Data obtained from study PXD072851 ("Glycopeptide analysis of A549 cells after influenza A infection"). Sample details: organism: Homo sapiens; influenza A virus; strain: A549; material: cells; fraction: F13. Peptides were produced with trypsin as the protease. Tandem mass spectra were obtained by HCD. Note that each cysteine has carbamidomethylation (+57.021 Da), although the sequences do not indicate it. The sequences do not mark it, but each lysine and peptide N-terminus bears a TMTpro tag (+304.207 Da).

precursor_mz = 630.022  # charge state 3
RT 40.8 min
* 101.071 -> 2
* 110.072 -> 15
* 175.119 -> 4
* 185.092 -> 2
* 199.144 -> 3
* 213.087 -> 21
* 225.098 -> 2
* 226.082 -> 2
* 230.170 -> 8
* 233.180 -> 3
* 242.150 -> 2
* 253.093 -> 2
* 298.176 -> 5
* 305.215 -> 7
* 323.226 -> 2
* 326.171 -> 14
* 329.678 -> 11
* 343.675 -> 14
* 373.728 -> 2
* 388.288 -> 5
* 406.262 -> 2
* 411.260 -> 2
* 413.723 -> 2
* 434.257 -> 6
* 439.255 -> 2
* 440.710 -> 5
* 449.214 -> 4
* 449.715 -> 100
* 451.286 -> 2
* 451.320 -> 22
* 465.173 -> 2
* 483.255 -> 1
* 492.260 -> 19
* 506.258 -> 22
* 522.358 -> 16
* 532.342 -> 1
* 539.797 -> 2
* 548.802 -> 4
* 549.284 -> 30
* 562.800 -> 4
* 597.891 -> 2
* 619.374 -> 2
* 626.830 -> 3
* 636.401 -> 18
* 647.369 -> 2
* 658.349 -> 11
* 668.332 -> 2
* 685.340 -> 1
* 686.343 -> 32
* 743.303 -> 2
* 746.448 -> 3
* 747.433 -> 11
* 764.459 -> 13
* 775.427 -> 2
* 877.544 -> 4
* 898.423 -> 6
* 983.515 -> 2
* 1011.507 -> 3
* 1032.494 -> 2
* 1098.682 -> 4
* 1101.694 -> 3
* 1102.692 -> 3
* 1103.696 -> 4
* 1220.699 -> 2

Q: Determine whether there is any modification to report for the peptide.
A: No modification to report.

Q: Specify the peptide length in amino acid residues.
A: The peptide is 11 residues long.

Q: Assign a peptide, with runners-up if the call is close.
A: EDHPDLIQNAK [99%]

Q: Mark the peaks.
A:
b5^2	449.72
b3	686.34
b2	549.28
b6^2	506.26
y1	451.32
int PD	213.09
y3	636.40
y2	522.36
imm(H)	110.07
b3^2	343.68
int PDL	326.17
y4	764.46
y4-NH3	747.43
a3	658.35
intact tag	305.22
b1	434.26
b5	898.42
b5-H2O^2	440.71
b7^2	562.80
y5	877.54
y4-H2O	746.45
b6	1011.51
b8^2	626.83
int PD-CO	185.09
y3-NH3	619.37
imm(Q)	101.07
a1	406.26
b3-H2O	668.33
int IQ	242.15
int DH-CO	225.10
int PDLI	439.26
a6	983.52
int DHPD	465.17
int DH	253.09

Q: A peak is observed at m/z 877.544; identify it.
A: The signal at m/z 877.544 is annotated y5: the last 5 residues (IQNAK), charge 1+.

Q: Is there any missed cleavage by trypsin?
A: No missed cleavages.

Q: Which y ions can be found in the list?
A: y1, y2, y3, y4 and y5.

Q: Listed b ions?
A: b1, b2, b3, b5, b6, b7 and b8.